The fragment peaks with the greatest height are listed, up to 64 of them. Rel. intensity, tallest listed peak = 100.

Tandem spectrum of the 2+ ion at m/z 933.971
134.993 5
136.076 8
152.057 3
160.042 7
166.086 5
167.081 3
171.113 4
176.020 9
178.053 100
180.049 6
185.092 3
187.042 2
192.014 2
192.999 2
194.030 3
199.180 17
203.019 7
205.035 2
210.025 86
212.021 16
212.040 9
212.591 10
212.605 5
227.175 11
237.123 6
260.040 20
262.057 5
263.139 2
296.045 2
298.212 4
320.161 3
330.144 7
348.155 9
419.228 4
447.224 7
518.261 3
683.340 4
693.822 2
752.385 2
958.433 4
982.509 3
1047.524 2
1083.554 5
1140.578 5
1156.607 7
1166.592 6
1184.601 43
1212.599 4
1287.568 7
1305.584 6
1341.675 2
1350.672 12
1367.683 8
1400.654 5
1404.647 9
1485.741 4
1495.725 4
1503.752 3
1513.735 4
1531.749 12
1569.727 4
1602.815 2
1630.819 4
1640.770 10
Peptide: IIANDQGNRTTPSYVAF (prob. 50%); ILANDQGNRTTPSYVAF (prob. 50%)
I/L variants: identical fragment masses.
Precursor neutral mass: 1865.927 Da
Peak assignments under the best match:
ion	m/z
y1	166.086
y2	237.123
y6	683.340
y11	1212.599
y14	1569.727
y15	1640.770
b2	227.175
b3	298.212
b9	982.509
b10	1083.554
b11	1184.601
b14	1531.749
b15	1630.819
b11-H2O	1166.592
b13-H2O	1350.672
b14-H2O	1513.735
a2	199.180
a11	1156.607
a14	1503.752
a15	1602.815
PSY-H2O internal	330.144
PSY internal	348.155
PSYV internal	447.224
PSYVA internal	518.261
immonium Y	136.076

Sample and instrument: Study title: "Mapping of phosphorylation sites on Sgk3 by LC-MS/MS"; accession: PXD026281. Organism(s): Homo sapiens. The study maps phosphorylation sites on recombinant human Sgk3 kinase purified from two expression hosts, insect Sf9 cells and human HEK 293T cells, to check stimulation loop, turn motif and hydrophobic motif phosphorylation. Each purified protein was digested with GluC and analysed by LC-MS/MS. Digested with Glu-C. The experiment used Q Exactive as its mass spectrometer. Processing: isotope clusters collapsed and converted to charge 1; other peaks left as measured.